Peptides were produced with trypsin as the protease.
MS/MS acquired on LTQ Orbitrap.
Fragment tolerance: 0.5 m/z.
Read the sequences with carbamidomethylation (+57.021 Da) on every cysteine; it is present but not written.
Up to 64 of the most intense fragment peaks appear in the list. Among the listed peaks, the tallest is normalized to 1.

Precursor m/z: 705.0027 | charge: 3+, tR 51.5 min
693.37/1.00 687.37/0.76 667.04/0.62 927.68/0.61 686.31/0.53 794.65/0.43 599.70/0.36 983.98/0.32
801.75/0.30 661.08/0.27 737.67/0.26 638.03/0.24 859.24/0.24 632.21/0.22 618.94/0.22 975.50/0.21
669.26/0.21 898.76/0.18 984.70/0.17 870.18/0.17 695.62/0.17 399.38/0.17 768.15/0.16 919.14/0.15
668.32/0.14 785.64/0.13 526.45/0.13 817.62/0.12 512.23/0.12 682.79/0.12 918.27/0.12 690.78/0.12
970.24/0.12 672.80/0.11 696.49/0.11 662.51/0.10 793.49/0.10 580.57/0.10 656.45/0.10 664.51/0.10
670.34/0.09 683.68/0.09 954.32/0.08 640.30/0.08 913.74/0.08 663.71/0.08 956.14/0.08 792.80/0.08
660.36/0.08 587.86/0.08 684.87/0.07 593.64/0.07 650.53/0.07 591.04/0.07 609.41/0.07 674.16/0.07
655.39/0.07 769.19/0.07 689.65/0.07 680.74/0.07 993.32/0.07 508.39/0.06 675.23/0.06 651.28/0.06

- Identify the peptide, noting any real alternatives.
  DSDGHQFIITSDRDEHIK, very strong, 99%

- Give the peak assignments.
  399.38 -> y6++ or y10-H2O+++ | 508.39 -> y4-H2O | 512.23 -> b5 | 526.45 -> y4 | 580.57 -> y14+++ | 599.70 -> y15+++ | 640.30 -> b6 | 667.04 -> y17+++ | 737.67 -> y12++ | 794.65 -> b14++ | 801.75 -> y13++ | 859.24 -> b15++ | 870.18 -> y14++ | 898.76 -> y15++ | 927.68 -> b16++ | 956.14 -> y16++ | 983.98 -> b17++

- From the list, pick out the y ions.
  y4, y12, y13, y14, y15, y16 and y17.

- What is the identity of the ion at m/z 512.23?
  That's b5 at m/z 512.23, in other words the first 5 residues (DSDGH), charge 1+.